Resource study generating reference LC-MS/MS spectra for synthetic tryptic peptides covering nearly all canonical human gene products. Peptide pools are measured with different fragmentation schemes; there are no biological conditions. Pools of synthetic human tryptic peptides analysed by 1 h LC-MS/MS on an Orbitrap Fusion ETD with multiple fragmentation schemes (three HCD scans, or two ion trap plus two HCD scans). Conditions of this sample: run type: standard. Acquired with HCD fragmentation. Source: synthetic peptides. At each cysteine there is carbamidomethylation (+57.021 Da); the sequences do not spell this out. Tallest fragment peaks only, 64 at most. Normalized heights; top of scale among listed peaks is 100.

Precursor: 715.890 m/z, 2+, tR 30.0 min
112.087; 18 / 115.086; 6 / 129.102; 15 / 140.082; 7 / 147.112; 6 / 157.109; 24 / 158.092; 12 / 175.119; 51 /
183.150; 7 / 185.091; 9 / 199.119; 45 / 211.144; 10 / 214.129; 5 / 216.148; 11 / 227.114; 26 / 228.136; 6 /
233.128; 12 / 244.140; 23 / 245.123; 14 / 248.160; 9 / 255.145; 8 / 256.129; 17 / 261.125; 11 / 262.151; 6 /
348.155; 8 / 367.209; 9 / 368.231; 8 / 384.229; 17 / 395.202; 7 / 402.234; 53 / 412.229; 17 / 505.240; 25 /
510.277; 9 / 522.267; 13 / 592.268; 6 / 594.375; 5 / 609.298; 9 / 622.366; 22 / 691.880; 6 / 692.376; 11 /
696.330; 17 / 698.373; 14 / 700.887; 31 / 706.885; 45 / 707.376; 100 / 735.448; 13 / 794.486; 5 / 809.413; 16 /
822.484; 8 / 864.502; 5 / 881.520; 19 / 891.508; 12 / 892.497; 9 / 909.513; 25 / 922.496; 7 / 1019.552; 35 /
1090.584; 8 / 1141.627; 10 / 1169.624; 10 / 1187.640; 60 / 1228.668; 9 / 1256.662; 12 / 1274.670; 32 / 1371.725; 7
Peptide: RSPAPLLSSPYSR
Conf.: very high
PTMs: none
Calculated mass: 1429.7678 Da
Cleavages seen: 11 of 12
Matched peaks:
175.119 → y1
262.151 → y2
522.267 → y4
609.298 → y5
696.330 → y6
809.413 → y7
922.496 → y8
1019.552 → y9
510.277 → y9++
1090.584 → y10
1187.640 → y11
1274.670 → y12
244.140 → b2
412.229 → b4
622.366 → b6
735.448 → b7
368.231 → b7++
822.484 → b8
909.513 → b9
1169.624 → b11
1256.662 → b12
157.109 → y1-H2O
158.092 → y1-NH3
245.123 → y2-NH3
505.240 → y4-NH3
592.268 → y5-NH3
227.114 → b2-NH3
395.202 → b4-NH3
891.508 → b9-H2O
216.148 → a2
594.375 → a6
794.486 → a8
881.520 → a9
1141.627 → a11
1228.668 → a12
706.885 → precursor-H2O++
707.376 → precursor-NH3++
183.150 → internal PL-CO
185.091 → internal SP
211.144 → internal PL
233.128 → internal PY-CO
256.129 → internal SPA
261.125 → internal PY
348.155 → internal SPY
112.087 → imm. R-NH3